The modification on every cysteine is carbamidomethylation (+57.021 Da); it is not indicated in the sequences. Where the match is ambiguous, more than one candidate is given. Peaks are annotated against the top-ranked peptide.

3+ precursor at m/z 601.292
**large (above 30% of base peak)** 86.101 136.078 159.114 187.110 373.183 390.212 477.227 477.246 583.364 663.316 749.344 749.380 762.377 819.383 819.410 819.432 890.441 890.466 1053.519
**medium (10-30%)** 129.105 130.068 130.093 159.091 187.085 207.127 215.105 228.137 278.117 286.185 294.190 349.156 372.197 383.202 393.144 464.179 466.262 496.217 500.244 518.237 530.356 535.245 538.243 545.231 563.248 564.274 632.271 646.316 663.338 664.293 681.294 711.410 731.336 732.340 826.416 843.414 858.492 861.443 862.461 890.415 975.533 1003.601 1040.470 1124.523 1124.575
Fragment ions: {"477.227": "y4", "663.316": "y5", "762.377": "y6", "819.410": "y7", "890.441": "y8", "1053.519": "y9", "1124.523": "y10", "187.110": "b2", "564.274": "b5", "749.344": "b7", "1040.470": "b10", "373.183": "y6-NH3^2", "731.336": "b7-H2O", "159.114": "a2", "228.137": "int. AGV", "393.144": "int. DYN", "464.179": "int. DYNA", "136.078": "imm(Y)", "159.091": "imm(W)"}
Peptide: SVVDYNAYAGVWSQDK (confidence 99%)
Modifications: none | Formula: C81H116N20O27 | Source protein: YTH domain-containing family protein 3 (YTHDF3, Q7Z739) | Location: 481-496 | Protein's organism: Homo sapiens | Order taken from the database: S1-V2, V3-Y5, S13-K16

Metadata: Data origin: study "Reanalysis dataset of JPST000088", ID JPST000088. Sample: Homo sapiens. The peptides result from digestion with trypsin. Instrument of acquisition: TripleTOF 5600.